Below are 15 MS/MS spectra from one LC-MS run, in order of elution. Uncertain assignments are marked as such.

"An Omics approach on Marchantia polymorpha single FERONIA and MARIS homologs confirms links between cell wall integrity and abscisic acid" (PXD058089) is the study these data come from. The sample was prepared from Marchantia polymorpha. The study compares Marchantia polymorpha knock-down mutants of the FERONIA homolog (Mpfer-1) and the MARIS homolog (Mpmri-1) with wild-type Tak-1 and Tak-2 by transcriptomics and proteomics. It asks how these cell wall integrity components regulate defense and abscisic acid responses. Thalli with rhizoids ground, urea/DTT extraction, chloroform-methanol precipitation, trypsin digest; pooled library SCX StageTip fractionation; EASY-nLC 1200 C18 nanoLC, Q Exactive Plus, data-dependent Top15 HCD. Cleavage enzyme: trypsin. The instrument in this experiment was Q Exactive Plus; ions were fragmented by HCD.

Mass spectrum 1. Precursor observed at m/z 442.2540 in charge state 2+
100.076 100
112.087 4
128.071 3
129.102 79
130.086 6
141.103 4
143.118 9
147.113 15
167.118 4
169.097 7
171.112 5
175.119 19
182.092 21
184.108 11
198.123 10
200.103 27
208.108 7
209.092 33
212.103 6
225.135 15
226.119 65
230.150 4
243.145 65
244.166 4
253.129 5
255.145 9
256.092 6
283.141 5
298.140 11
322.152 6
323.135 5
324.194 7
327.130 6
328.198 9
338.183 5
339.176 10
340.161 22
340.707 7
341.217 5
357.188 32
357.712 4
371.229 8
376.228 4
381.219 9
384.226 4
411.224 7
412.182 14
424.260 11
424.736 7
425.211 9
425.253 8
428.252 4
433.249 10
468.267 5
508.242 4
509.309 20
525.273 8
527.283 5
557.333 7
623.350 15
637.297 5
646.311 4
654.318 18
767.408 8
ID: unassigned

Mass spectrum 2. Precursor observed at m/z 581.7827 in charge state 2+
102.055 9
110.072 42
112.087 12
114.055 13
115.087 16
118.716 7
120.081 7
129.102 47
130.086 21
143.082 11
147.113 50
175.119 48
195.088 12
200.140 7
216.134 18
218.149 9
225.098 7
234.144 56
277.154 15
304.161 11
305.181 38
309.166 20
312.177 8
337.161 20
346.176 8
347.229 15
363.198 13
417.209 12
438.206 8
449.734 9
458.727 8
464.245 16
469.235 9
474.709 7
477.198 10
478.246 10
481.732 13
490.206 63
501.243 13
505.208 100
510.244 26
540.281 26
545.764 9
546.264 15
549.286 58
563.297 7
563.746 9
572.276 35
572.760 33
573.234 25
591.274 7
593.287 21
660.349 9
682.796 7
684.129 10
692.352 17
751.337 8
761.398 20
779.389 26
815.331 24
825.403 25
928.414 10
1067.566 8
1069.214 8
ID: unknown

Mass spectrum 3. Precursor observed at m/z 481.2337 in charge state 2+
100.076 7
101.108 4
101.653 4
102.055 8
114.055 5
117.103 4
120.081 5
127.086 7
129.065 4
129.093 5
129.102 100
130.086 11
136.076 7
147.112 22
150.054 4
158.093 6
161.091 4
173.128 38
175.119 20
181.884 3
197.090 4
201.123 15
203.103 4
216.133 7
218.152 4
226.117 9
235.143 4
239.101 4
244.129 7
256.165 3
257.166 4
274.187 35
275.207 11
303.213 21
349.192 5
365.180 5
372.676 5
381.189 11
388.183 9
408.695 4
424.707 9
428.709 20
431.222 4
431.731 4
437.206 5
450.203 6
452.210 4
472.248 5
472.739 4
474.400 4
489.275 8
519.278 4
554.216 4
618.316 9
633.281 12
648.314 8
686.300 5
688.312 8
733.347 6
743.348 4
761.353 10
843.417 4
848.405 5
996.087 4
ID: unidentified

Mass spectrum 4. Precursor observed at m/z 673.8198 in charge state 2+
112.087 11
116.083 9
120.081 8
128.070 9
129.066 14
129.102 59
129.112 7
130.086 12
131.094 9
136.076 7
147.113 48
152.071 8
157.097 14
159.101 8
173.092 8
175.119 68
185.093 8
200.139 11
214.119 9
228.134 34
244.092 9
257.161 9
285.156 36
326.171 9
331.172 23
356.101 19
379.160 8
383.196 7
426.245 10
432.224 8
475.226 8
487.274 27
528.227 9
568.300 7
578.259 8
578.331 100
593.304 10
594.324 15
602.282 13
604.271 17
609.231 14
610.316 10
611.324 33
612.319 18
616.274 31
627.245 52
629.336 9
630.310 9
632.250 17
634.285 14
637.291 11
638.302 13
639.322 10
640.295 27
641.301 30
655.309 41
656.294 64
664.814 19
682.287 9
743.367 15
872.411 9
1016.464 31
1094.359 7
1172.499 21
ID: SSRPLSDEANDR
Match probability: 80%
Explained peaks: 175.119 -> y1, 1016.464 -> y9, 331.172 -> b3, 664.814 -> parent-H2O++, 604.271 -> y5, 743.367 -> b7, 112.087 -> R-NH3 immonium, 872.411 -> b8, 475.226 -> y4, 129.112 -> R immonium

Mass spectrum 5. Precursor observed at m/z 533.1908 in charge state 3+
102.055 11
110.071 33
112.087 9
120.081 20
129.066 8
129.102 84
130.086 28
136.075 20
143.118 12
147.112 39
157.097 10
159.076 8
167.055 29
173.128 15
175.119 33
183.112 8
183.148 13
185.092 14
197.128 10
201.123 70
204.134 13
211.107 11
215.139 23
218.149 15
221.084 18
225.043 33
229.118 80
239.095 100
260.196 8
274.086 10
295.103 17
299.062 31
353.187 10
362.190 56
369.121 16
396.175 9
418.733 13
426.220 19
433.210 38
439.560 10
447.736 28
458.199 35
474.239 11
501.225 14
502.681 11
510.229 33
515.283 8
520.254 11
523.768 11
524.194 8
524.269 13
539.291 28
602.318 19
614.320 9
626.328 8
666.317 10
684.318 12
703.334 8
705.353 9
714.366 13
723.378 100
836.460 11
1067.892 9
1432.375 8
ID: no peptide assigned

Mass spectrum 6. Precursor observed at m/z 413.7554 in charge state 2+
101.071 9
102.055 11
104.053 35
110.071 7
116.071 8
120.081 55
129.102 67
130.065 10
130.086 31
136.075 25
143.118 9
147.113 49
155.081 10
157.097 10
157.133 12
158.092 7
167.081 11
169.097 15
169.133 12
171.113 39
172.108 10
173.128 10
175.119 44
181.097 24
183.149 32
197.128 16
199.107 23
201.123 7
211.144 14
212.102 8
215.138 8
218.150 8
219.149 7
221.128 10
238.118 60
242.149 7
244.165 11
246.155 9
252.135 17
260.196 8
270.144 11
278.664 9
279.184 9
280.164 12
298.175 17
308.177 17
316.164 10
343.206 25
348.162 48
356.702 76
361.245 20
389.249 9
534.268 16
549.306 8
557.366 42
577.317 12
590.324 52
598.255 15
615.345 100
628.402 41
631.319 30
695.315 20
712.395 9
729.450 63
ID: PTAPVTIK
Match probability: 85%
PTMs: none
Chemical formula: C38H67N9O11
Precursor mass error: +0.3 ppm
Cleavages seen: 6 of 7
Explained peaks: 129.102 -> y1-H2O, 729.450 -> y7, 147.113 -> y1, 557.366 -> y5, 628.402 -> y6, 171.113 -> a2, 130.086 -> y1-NH3, 181.097 -> b2-H2O, 199.107 -> b2, 361.245 -> y3, 298.175 -> int PVT, 252.135 -> b3-H2O, 280.164 -> int PVT-H2O, 270.144 -> b3, 279.184 -> y5++, 549.306 -> b6-H2O, 260.196 -> y2, 242.149 -> a3

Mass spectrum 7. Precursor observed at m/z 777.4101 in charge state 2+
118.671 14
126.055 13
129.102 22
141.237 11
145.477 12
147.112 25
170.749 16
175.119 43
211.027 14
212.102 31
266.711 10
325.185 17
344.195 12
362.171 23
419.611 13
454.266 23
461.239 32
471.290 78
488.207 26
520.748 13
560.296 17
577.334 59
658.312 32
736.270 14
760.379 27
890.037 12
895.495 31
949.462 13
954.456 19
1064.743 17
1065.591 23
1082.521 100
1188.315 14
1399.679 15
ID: not identified

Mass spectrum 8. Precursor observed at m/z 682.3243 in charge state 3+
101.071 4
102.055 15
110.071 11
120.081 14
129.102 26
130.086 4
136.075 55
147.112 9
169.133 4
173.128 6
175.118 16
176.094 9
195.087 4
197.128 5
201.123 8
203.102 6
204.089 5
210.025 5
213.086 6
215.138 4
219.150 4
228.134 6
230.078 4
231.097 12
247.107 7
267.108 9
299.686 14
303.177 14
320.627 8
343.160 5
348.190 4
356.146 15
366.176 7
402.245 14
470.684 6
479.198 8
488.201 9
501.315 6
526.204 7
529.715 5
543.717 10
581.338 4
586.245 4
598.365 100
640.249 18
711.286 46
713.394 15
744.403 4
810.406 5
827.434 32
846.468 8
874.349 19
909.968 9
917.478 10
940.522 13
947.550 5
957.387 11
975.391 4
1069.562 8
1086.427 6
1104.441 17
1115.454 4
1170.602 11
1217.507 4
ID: unknown

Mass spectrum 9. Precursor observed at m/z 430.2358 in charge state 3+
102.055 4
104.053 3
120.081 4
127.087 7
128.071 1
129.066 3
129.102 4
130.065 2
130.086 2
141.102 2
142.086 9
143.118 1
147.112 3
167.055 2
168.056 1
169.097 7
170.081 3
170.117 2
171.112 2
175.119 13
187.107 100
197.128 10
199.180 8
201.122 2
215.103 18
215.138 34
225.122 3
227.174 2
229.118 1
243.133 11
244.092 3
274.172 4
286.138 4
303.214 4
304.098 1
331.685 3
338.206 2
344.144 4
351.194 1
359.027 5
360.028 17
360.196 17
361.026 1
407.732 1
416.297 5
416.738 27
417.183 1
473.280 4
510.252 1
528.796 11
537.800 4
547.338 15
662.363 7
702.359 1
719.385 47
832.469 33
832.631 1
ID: no peptide assigned

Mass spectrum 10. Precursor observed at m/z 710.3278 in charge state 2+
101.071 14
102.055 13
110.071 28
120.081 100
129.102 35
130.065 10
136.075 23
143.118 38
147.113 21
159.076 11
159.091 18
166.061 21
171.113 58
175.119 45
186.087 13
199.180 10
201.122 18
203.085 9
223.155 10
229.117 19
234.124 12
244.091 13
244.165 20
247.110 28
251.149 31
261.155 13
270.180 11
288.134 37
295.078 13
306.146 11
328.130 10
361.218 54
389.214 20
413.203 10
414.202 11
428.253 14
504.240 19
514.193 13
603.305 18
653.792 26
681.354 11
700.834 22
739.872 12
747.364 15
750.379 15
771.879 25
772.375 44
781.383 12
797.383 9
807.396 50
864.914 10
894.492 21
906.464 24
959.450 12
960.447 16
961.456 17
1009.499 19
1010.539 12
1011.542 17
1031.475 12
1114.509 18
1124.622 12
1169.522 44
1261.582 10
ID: unassigned

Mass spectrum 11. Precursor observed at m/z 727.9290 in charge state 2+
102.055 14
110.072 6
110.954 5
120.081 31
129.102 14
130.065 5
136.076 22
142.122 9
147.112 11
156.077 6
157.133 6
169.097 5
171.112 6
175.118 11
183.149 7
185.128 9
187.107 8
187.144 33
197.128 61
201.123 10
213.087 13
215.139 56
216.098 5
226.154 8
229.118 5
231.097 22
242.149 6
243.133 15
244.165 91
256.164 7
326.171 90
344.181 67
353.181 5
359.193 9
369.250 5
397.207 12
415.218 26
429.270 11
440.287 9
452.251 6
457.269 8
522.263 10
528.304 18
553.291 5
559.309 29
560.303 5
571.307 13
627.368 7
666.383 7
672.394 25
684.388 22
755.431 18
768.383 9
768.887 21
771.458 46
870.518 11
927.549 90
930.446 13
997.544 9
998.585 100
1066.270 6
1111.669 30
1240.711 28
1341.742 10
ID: ITEIAGVVLSLDPK
Match probability: 90%
PTMs: none
Chemical formula: C66H115N15O21
Precursor mass error: +2.9 ppm
Cleavages seen: 10 of 13
Explained peaks: 998.585 -> y10, 244.165 -> y2, 927.549 -> y9, 326.171 -> b3-H2O, 344.181 -> b3, 197.128 -> b2-H2O, 215.139 -> b2, 771.458 -> y7, 187.144 -> a2, 1111.669 -> y11, 559.309 -> y5, 1240.711 -> y12, 415.218 -> int TEIA, 672.394 -> y6, 684.388 -> b7, 231.097 -> int TE, 528.304 -> b5, 243.133 -> int EI, 102.055 -> E immonium, 129.102 -> y1-H2O, 213.087 -> int DP, 429.270 -> a4, 147.112 -> y1, 201.123 -> int LS, 359.193 -> y3, 185.128 -> int IA, 457.269 -> b4, 226.154 -> y2-H2O, 666.383 -> b7-H2O, 256.164 -> int GVV, 157.133 -> int IA-CO, 242.149 -> int IAG, 369.250 -> int GVVL, 229.118 -> int LD

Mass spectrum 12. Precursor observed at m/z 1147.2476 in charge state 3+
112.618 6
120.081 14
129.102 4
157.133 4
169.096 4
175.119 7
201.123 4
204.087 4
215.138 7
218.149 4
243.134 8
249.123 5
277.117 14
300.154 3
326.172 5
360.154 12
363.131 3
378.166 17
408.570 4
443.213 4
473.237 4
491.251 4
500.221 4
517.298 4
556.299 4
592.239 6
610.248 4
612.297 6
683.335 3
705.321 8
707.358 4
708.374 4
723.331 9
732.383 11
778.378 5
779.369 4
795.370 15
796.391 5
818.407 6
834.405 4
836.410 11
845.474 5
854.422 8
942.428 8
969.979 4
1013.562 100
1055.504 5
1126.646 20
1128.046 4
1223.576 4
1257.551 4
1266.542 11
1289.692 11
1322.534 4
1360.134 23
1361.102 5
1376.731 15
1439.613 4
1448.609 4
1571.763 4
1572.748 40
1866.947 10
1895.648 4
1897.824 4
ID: not identified

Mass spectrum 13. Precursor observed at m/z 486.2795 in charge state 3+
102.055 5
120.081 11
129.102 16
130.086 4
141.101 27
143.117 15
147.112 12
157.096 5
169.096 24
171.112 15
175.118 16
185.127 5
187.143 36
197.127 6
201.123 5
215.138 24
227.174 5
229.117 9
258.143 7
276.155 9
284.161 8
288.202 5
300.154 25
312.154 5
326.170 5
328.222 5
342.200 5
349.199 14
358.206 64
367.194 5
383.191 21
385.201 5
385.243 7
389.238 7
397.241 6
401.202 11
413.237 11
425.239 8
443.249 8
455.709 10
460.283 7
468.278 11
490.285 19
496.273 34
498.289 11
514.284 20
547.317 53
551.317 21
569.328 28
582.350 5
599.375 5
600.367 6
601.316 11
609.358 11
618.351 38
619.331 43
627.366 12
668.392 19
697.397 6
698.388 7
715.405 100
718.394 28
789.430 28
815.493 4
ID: no reliable match
A peptide near this m/z would explain some peaks: TLLDALIPASTALR (3+), giving 175.118 -> y1, 215.138 -> b2, 288.202 -> y2, 328.222 -> b3, 443.249 -> b4, 514.284 -> b5, 547.317 -> y5, 715.405 -> y7

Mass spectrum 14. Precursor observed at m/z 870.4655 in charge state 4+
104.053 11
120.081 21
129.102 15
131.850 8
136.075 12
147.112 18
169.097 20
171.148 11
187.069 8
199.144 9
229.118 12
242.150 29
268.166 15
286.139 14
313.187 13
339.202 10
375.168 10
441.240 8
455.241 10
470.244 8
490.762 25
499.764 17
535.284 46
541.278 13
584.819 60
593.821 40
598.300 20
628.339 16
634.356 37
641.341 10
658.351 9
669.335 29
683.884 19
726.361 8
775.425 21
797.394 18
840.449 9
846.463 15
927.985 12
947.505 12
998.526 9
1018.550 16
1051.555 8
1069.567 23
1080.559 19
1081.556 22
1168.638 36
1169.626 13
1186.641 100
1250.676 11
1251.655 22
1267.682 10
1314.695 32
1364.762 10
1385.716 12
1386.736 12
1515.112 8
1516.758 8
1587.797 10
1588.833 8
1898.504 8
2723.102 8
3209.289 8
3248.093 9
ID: unidentified

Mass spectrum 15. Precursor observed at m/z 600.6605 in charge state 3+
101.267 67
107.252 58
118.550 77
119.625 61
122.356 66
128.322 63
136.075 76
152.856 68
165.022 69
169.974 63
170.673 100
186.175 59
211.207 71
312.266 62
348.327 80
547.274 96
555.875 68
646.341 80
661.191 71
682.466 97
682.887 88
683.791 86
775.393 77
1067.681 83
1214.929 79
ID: no reliable match